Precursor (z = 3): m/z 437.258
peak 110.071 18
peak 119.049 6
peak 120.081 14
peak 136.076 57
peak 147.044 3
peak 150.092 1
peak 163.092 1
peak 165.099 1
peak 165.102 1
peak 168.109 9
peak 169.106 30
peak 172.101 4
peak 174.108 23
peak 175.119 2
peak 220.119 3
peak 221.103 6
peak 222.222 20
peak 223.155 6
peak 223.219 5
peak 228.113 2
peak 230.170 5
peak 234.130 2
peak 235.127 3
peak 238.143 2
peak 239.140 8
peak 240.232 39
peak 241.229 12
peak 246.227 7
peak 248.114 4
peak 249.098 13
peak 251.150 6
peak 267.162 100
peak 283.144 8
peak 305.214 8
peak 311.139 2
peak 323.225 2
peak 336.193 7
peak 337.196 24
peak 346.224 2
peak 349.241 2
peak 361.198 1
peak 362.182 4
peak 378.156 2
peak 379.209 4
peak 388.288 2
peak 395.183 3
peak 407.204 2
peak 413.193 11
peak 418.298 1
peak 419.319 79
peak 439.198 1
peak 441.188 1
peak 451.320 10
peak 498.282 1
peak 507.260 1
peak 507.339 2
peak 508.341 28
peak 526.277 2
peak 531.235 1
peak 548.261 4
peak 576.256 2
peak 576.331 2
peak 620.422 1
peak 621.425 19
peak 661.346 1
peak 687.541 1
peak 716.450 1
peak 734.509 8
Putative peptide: YFQHLLGK[+304.2071]
Est. probability: 90%
PTMs: a TMTpro tag on K8; Theoretical neutral mass: 1308.7515 Da; Matched intensity: 30%; Backbone bonds with an ion: 6 of 7; Organism: Mus musculus; Observed mass: 1308.752 Da
Marked peaks:
110.071 imm H
120.081 imm F
136.076 imm Y
283.144 a2
305.214 whole tag
311.139 b2
379.209 internal QHL
413.193 internal FQH
439.198 b3
451.320 y1
508.341 y2
526.277 internal FQHL
548.261 a4
576.256 b4
621.425 y3
734.509 y4

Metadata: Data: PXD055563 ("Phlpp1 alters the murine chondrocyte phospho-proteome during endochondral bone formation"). Taxon: Mus musculus. The sample: material: chondrocytes; extract: total protein (unenriched); fraction: 06. Cleavage enzyme: trypsin. Recorded on Orbitrap Fusion Lumos.